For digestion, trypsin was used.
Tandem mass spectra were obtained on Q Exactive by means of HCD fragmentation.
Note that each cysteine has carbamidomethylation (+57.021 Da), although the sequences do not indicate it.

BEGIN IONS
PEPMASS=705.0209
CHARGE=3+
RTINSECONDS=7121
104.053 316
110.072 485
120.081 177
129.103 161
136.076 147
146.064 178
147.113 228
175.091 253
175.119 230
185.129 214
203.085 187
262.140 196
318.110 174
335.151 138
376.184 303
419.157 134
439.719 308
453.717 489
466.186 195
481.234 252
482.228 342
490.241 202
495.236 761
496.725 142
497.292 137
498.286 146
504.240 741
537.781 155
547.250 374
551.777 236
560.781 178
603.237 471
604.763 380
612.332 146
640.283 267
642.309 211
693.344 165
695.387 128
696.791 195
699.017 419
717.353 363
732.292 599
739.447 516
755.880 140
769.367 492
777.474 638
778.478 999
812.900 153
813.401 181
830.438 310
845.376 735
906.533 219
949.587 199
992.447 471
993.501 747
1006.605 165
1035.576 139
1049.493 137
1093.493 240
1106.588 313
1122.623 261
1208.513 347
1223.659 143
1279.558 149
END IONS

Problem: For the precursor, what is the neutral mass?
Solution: 2112.041 Da, obtained as 3 × (m/z − 1.00728).

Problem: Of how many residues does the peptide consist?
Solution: 17 residues long.

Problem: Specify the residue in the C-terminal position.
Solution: K = lysine.

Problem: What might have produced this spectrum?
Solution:
- [Acetyl]-MDIRPNHTIYINNINDK (very strong, 99%)

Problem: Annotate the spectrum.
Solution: [(147.113, "y1"), (262.140, "y2"), (376.184, "y3"), (717.353, "y6"), (830.438, "y7"), (993.501, "y8"), (1106.588, "y9"), (769.367, "b6"), (453.717, "b7^2+"), (504.240, "b8^2+"), (560.781, "b9^2+"), (642.309, "b10^2+"), (755.880, "b12^2+"), (812.900, "b13^2+"), (129.103, "y1-18"), (495.236, "b8-18^2+"), (551.777, "b9-18^2+"), (146.064, "a1"), (699.017, "precursor-18^3+"), (104.053, "immonium M"), (110.072, "immonium H"), (136.076, "immonium Y"), (813.401, "b13^2+ M+1")]

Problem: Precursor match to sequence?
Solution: From the calculated m/z, 705.0214, an error of -0.6 ppm follows.

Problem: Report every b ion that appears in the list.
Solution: b6, b7, b8, b9, b10, b12 and b13.